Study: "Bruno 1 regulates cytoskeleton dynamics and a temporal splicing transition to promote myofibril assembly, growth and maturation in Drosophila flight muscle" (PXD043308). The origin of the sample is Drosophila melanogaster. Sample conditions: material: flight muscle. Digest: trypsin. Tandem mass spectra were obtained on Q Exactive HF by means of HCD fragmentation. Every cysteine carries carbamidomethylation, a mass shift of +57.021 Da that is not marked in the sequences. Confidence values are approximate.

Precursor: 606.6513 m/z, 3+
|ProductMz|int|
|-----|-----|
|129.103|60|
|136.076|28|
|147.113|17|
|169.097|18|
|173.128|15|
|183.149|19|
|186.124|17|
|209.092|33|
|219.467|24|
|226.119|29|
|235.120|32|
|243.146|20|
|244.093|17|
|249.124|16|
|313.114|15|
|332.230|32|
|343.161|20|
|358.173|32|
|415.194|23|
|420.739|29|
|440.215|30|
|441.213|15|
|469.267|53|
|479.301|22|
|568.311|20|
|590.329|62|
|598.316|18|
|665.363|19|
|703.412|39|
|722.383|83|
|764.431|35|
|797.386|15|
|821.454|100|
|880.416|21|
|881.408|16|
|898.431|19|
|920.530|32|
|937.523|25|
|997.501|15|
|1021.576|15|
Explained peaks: nothing assigned
What it could be: unidentified
Observed mass: 1816.932 Da